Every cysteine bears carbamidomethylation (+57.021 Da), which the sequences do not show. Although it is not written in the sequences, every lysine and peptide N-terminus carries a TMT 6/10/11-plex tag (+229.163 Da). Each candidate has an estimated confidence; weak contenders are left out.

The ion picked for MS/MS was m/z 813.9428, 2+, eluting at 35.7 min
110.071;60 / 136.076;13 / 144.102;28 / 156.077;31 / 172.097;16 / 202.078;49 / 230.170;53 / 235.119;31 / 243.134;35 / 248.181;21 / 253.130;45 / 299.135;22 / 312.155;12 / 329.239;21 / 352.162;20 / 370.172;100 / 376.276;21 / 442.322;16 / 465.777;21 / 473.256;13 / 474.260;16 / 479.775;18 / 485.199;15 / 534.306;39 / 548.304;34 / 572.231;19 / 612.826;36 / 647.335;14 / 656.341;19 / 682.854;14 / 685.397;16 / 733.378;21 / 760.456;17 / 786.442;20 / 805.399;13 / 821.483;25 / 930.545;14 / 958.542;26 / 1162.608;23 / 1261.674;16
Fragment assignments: 110.071 -> imm H, 156.077 -> y1, 230.170 -> whole tag, 235.119 -> y2-H2O, 253.130 -> y2, 534.306 -> y5-H2O, 548.304 -> b3, 760.456 -> b5, 1162.608 -> b10, 1261.674 -> b11
Best match: FGNVLGSNGSVIPH (prob. 0.85)
Modifications: only the fixed ones | Monoisotopic mass: 1625.8728 Da | Precursor error: -1.1 ppm | Intensity explained: 33% | Bonds covered: 6 of 13 | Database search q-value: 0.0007 | Peptide ends: one end was not made by the enzyme | Stretches of unproven order: F1-N3, V4-L5, G6-S10

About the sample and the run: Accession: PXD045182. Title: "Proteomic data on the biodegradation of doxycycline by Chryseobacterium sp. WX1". Taxonomy: Chryseobacterium sp. P567. Conditions of this sample: strain: WX1; material: cells; time: 24 h; medium: doxycycline degradation medium. Digestion enzyme: trypsin. Recorded with HCD fragmentation (instrument: Orbitrap Exploris 480).